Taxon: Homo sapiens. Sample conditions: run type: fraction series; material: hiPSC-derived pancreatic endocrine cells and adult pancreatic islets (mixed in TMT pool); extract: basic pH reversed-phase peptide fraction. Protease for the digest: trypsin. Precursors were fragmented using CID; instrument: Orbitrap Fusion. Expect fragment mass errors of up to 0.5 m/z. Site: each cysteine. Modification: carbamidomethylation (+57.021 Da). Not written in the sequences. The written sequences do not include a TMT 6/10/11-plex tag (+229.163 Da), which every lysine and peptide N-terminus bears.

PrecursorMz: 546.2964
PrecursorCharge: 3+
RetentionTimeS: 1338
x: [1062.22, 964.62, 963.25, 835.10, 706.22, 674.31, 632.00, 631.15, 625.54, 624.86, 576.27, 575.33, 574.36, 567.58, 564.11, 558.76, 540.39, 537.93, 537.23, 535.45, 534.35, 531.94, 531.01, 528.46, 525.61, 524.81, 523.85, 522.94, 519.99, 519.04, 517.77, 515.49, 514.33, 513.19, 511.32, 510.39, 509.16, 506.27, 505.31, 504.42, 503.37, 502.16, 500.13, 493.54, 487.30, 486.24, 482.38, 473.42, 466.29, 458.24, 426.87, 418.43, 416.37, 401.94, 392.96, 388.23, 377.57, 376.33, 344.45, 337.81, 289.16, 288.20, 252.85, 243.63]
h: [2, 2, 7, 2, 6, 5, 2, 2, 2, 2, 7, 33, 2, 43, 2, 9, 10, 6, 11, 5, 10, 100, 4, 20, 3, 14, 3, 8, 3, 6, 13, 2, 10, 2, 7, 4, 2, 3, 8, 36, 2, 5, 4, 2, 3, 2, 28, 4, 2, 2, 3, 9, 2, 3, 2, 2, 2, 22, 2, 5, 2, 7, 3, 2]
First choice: NM(+15.99)SQEQVAQK, probability 0.99
Elemental formula: C62[13C]8H119N17[15N]2O23S
Precursor mass error: +1.1 ppm
Intensity explained: 62%
Neutral mass: 1635.867 Da
Order not shown by the fragments: N1-Q4
Marked peaks: 288.20 = y3++, 337.81 = y4++, 376.33 = y1, 401.94 = y5++, 418.43 = b5++, 482.38 = b6++, 487.30 = y2-NH3, 504.42 = y2, 505.31 = y2 13C, 531.94 = b7++, 540.39 = parent-H2O+++, 558.76 = b8-H2O++ or b8-NH3++, 567.58 = b8++, 575.33 = y3, 576.27 = y3 13C, 674.31 = y4, 706.22 = b4